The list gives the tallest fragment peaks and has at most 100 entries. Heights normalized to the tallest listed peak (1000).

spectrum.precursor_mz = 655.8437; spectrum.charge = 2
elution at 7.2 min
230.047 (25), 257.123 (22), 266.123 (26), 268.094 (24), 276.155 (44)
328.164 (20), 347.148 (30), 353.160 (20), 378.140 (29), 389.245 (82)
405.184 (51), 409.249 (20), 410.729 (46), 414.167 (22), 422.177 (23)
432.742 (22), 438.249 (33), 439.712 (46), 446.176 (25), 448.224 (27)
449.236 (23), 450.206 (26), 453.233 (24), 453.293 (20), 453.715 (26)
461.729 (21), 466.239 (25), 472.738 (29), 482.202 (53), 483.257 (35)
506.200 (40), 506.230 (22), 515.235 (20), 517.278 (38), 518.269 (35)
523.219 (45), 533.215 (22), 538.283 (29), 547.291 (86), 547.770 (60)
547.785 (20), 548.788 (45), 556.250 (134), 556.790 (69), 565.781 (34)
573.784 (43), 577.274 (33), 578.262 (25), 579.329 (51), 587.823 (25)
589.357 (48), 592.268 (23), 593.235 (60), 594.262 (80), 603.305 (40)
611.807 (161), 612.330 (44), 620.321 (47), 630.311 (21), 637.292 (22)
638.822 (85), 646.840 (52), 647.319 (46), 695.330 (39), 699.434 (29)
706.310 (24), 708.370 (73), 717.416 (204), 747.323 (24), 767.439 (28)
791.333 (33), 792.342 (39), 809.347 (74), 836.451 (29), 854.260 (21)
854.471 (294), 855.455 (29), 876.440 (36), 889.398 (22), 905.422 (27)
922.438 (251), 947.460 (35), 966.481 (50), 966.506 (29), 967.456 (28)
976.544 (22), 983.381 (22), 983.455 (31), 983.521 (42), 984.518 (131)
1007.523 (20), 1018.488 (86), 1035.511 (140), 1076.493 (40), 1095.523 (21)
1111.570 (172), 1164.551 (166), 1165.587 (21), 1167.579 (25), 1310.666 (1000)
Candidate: AQQEHQSLLEK, 99%
Explained intensity: 63%
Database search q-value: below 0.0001
Protein match: Kinesin-like protein KIF3A (KIF3A, Q9Y496)
Residues whose order the peaks leave open: none
Fragment assignments:
276.16 → y2
389.25 → y3
589.36 → y5
717.42 → y6
854.47 → y7
983.52 → y8
1111.57 → y9
620.32 → y10++
328.16 → b3
594.26 → b5
809.35 → b7
405.18 → b7++
922.44 → b8
461.73 → b8++
1035.51 → b9
518.27 → b9++
1164.55 → b10
836.45 → y7-H2O
966.48 → y8-NH3
483.26 → y8-H2O++
547.29 → y9-H2O++
547.77 → y9-NH3++
611.81 → y10-NH3++
791.33 → b7-H2O
792.34 → b7-NH3
905.42 → b8-NH3
1018.49 → b9-NH3
573.78 → b10-H2O++
1007.52 → a9
646.84 → p-H2O++
647.32 → p-NH3++
1310.67 → p
257.12 → internal QQ
266.12 → internal HQ
353.16 → internal HQS
466.24 → internal HQSL
482.20 → internal EHQS

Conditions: Biological source: Homo sapiens. Peptides were generated by digestion with trypsin. The data come from timsTOF Pro.